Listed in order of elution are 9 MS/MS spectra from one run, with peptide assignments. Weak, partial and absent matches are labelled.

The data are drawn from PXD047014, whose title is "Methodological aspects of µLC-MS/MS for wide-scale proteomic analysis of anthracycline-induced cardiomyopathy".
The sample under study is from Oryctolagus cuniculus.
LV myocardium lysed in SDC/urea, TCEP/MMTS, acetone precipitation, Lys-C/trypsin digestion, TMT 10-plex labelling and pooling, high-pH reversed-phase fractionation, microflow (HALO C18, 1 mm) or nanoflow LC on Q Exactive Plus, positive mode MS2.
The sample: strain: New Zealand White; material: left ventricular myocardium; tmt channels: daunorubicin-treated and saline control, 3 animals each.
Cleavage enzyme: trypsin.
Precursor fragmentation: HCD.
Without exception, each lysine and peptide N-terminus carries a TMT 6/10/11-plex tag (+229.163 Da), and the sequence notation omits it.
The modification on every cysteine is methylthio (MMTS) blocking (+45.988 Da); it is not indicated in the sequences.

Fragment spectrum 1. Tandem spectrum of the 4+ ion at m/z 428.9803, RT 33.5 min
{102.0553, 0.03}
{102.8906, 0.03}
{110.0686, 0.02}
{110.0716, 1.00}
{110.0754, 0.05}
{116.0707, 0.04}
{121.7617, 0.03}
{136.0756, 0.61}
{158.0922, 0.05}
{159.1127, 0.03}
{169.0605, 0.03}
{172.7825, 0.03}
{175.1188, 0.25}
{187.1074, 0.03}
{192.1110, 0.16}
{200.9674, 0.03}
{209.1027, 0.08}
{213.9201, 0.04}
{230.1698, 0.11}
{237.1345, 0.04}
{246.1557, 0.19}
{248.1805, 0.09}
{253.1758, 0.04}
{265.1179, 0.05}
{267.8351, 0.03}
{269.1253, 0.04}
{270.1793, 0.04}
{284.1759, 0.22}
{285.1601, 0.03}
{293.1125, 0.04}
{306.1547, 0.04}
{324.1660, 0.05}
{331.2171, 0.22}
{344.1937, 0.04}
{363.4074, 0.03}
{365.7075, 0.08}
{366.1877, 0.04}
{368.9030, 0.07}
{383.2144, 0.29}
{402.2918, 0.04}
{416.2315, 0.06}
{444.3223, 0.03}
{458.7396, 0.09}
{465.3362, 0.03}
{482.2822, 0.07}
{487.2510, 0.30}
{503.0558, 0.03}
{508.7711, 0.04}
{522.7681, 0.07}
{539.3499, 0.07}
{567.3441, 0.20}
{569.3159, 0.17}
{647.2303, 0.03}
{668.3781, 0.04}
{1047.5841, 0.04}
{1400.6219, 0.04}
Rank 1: TVHYEGGAVSVHAR with an M+1 precursor
P(correct): 90%
Calculated mass: 1710.9005 Da
Share of listed intensity explained: 83%
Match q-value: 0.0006
Order not shown by the fragments: V2-H3, E5-G6
Peak labels: 102.06 (imm. E), 110.07 (imm. H), 136.08 (imm. Y), 158.09 (y1-NH3), 159.11 (internal-VS-CO), 175.12 (y1), 187.11 (internal-VS), 192.11 (y3++), 209.10 (internal-HA), 230.17 (intact tag), 237.13 (internal-VH), 246.16 (y2), 265.12 (internal-YE-CO), 284.18 (b3++), 285.16 (y5++), 293.11 (internal-YE), 306.15 (internal-SVH-H2O), 324.17 (internal-SVH), 331.22 (b1), 365.71 (b4++), 366.19 (y3-NH3), 383.21 (y3), 402.29 (a2), 458.74 (b6++), 482.28 (y4), 487.25 (b7++), 522.77 (b8++), 539.35 (a3), 567.34 (b3), 569.32 (y5), 668.38 (y6)

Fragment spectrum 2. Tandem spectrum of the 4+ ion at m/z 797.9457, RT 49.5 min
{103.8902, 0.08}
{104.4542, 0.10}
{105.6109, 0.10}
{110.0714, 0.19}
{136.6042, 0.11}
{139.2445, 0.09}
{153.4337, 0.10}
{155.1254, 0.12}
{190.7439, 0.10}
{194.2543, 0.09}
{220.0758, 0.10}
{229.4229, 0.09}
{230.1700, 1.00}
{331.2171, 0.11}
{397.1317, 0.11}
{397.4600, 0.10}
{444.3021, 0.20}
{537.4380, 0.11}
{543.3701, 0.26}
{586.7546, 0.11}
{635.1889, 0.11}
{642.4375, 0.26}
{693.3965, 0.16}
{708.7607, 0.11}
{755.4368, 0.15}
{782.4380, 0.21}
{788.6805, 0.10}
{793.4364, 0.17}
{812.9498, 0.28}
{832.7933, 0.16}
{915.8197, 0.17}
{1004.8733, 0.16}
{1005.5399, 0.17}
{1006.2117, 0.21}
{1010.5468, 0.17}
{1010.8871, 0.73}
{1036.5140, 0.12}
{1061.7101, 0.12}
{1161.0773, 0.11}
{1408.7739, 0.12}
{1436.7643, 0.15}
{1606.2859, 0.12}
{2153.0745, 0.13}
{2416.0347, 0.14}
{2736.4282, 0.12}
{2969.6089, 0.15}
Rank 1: TLVVHEKEDDLGKGGNDESTK with an M+1 precursor
P(correct): 90%
Calculated mass: 3186.7544 Da
Share of listed intensity explained: 40%
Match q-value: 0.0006
Order not shown by the fragments: H5-D9, L11-K13, G14-D17, E18-K21
Peak labels: 110.07 (imm. H), 230.17 (intact tag), 331.22 (b1), 444.30 (b2), 543.37 (b3), 642.44 (b4), 693.40 (y4), 755.44 (b9++), 782.44 (y11++), 793.44 (parent-NH3++++), 812.95 (b10++), 1036.51 (y8)

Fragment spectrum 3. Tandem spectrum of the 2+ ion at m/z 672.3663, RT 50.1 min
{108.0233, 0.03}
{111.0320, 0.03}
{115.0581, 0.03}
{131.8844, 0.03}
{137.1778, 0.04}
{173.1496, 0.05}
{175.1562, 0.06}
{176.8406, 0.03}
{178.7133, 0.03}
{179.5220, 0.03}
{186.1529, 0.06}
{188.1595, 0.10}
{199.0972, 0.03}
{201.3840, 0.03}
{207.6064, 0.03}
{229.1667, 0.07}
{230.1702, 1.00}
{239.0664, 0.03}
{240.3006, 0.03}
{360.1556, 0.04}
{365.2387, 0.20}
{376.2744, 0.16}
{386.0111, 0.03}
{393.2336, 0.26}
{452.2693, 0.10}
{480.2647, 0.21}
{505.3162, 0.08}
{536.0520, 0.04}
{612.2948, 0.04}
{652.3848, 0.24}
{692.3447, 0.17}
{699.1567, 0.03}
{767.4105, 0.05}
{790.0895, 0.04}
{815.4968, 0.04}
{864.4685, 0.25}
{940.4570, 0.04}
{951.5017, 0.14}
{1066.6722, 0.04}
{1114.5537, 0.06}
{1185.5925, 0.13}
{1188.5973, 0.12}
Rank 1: YSPDFEK
P(correct): 99%
Calculated mass: 1342.7175 Da
Share of listed intensity explained: 69%
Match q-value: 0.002
Order not shown by the fragments: none
Peak labels: 230.17 (intact tag), 360.16 (internal-PDF), 365.24 (a1), 376.27 (y1), 393.23 (b1), 452.27 (a2), 480.26 (b2), 505.32 (y2), 652.38 (y3), 692.34 (b4), 767.41 (y4), 864.47 (y5), 951.50 (y6)

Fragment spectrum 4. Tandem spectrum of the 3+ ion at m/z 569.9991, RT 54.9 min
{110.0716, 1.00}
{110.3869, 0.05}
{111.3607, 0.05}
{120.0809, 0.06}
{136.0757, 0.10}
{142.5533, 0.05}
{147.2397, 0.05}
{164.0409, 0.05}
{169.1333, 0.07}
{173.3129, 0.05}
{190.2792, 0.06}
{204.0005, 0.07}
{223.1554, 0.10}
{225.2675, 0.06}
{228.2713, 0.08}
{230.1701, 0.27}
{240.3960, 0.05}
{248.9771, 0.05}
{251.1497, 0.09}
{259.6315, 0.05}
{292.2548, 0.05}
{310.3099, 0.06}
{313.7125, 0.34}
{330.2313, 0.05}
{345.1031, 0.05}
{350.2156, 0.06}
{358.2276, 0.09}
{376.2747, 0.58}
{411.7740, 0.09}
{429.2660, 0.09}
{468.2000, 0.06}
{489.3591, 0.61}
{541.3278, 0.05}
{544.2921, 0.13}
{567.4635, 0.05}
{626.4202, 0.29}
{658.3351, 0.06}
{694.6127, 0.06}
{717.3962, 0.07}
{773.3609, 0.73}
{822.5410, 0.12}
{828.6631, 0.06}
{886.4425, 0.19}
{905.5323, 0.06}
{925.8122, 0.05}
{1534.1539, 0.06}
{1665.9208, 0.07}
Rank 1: QADNDLPVHLK
P(correct): 99%
Calculated mass: 1706.9721 Da
Share of listed intensity explained: 75%
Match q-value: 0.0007
Order not shown by the fragments: P7-V8
Peak labels: 110.07 (imm. H), 223.16 (internal-HL-CO), 230.17 (intact tag), 251.15 (internal-HL), 313.71 (y3++), 330.23 (a1), 345.10 (internal-DND), 350.22 (internal-VHL), 358.23 (b1), 376.27 (y1), 411.77 (y5++), 429.27 (b2), 489.36 (y2), 544.29 (b3), 626.42 (y3), 658.34 (b4), 773.36 (b5), 822.54 (y5), 886.44 (b6)

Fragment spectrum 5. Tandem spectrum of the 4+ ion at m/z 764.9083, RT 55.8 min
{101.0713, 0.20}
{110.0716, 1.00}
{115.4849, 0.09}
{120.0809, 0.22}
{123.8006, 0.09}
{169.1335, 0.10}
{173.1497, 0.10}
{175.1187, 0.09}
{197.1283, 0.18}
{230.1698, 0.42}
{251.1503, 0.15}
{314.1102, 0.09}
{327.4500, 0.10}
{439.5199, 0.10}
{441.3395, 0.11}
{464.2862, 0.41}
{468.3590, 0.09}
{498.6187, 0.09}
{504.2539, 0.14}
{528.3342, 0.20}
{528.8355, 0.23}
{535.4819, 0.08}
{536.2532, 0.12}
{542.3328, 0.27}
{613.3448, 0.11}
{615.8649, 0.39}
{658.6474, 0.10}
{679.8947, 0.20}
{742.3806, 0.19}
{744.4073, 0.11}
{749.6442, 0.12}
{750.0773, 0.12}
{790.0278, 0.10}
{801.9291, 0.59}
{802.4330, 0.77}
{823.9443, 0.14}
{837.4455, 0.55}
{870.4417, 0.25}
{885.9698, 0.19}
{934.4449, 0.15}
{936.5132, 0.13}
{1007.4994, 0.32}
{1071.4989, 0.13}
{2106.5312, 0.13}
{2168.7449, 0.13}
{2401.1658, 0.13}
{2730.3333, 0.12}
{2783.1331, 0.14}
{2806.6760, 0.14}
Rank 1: QKPDGVFQEDAPVIHQEM(ox)IGGQR with an M+3 precursor
P(correct): 99%
Calculated mass: 3052.5806 Da
Share of listed intensity explained: 72%
Order not shown by the fragments: Q1-D4, G5-V6, E9-D10, V13-I14, E17-Q22
Peak labels: 101.07 (imm. Q), 110.07 (imm. H), 120.08 (imm. F), 169.13 (internal-PV-CO), 175.12 (y1), 197.13 (internal-PV), 230.17 (intact tag), 251.15 (internal-IH), 464.29 (b4++), 504.25 (y9-CH4SO++), 536.25 (y9++), 542.33 (b6++), 613.34 (y6-CH4SO), 615.86 (b7++), 679.89 (b8++), 742.38 (y7-CH4SO), 750.08 (b16+++), 801.93 (b10++), 802.43 (b10++ 13C), 837.45 (b11++), 870.44 (y8-CH4SO), 885.97 (b12++), 934.44 (y8), 1007.50 (y9-CH4SO), 1071.50 (y9)

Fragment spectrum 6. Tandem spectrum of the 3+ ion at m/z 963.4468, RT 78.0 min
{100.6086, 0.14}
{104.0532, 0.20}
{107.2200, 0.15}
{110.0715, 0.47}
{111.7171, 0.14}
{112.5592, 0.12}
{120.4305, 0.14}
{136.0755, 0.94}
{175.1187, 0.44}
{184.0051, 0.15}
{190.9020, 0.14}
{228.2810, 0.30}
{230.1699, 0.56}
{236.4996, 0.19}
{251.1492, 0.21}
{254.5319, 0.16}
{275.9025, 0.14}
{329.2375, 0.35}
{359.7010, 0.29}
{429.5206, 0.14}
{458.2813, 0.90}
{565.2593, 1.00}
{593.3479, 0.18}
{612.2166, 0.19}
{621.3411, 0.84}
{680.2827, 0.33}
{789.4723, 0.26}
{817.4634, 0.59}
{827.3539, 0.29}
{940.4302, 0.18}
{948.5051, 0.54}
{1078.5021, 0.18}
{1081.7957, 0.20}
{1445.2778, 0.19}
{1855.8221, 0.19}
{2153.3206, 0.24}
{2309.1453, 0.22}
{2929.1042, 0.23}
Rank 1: VEYPVMYSTDPENGHLFN(deam)CIQR
P(correct): 90%
Calculated mass: 2887.3182 Da
Share of listed intensity explained: 68%
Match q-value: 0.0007
Order not shown by the fragments: P4-V5, Y7-H15, C19-Q21
Peak labels: 104.05 (imm. M), 110.07 (imm. H), 136.08 (imm. Y), 175.12 (y1), 230.17 (intact tag), 251.15 (internal-HL), 329.24 (b1), 458.28 (b2), 565.26 (y4), 593.35 (a3), 621.34 (b3), 680.28 (y5), 789.47 (a5), 817.46 (b5), 827.35 (y6), 940.43 (y7), 948.51 (b6)

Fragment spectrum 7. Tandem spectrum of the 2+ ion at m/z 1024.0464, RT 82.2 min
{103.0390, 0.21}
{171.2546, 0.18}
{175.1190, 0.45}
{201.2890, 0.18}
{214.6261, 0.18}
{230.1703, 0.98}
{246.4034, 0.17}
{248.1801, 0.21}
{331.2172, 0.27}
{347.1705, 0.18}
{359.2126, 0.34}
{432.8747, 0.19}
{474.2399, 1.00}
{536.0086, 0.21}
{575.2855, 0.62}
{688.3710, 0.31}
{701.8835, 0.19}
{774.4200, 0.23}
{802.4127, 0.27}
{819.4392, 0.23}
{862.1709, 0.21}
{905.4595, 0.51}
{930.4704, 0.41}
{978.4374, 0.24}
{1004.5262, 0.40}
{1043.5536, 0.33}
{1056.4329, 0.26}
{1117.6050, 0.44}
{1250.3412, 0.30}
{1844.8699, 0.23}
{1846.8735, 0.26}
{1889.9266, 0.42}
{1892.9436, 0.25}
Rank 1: EN(deam)TLNQLVGAAFGAAGQR
P(correct): 99%
Calculated mass: 2046.0697 Da
Share of listed intensity explained: 62%
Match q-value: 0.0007
Order not shown by the fragments: G9-Q17
Peak labels: 175.12 (y1), 230.17 (intact tag), 331.22 (a1), 347.17 (internal-GAAF), 359.21 (b1), 474.24 (b2), 575.29 (b3), 688.37 (b4), 774.42 (a5), 802.41 (b5), 905.46 (y10), 930.47 (b6), 1004.53 (y11), 1043.55 (b7), 1117.61 (y12)

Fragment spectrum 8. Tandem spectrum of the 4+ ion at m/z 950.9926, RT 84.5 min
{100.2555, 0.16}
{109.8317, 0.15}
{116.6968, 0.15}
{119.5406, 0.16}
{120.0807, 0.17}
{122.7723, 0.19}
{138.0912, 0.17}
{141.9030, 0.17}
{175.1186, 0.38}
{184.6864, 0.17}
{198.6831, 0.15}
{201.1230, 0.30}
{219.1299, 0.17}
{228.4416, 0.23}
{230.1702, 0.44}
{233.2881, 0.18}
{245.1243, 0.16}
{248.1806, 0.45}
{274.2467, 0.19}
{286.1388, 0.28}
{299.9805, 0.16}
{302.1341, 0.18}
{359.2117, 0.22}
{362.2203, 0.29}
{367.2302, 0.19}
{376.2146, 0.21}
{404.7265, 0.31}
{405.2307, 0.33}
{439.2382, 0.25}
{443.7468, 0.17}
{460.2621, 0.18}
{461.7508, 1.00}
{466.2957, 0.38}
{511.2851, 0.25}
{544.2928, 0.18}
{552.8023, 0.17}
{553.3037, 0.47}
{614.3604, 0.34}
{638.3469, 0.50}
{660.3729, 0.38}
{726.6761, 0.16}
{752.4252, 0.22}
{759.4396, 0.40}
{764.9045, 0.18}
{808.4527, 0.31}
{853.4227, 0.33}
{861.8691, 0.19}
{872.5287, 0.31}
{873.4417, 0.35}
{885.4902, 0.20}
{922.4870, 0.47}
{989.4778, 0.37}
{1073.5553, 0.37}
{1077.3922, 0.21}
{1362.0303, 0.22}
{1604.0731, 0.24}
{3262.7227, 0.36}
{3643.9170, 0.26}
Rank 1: HVGDLGNVTAGSNGVADVLIEDSVISLSGDM(ox)SVIGR with an M+2 precursor
P(correct): 50%
Next best: HVGDLGNVTAGSN(deam)GVADVLIEDSVISLSGDM(ox)SVIGR with an M+1 precursor (prob. 10%); something else (prob. 40%)
Peak labels for the first candidate: 175.12 (y1), 230.17 (intact tag), 286.14 (internal-GDL), 302.13 (internal-DSV), 367.23 (b1), 376.21 (b5++), 404.73 (b6++), 405.23 (b6++ 13C), 461.75 (b7++), 466.30 (b2), 511.29 (b8++), 552.80 (b9-H2O++), 553.30 (b9-NH3++), 614.36 (y6-CH4SO), 638.35 (b4), 808.45 (b6), 873.44 (y9-CH4SO), 922.49 (b7), 1073.56 (y11-CH4SO)

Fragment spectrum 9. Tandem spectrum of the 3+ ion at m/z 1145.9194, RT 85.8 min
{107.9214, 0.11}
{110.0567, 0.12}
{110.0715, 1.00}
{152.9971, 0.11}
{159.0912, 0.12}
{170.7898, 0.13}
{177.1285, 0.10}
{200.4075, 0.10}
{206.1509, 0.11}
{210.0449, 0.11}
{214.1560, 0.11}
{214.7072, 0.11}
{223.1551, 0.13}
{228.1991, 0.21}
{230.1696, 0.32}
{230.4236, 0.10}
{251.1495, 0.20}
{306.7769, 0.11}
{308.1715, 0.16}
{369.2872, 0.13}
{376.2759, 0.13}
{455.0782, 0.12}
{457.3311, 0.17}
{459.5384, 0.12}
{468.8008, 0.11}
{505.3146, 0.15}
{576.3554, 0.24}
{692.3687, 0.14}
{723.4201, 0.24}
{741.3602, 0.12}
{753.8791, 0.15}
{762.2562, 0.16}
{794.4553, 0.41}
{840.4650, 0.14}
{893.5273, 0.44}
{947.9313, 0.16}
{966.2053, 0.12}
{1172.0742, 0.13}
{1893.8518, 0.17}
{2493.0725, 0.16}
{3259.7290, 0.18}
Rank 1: LRPEDMFETWEDDLN(deam)GIHIVAFAEK with an M+1 precursor
P(correct): 85%
Next best: something else (prob. 15%)
Calculated mass: 3433.7270 Da
Share of listed intensity explained: 53%
Order not shown by the fragments: L1-D5, M6-D13, L14-I19
Peak labels: 110.07 (imm. H), 159.09 (imm. W), 223.16 (internal-IH-CO), 230.17 (intact tag), 251.15 (internal-IH), 308.17 (internal-GIH), 376.28 (y1), 505.31 (y2), 576.36 (y3), 723.42 (y4), 794.46 (y5), 840.47 (b5), 893.53 (y6), 1893.85 (b13)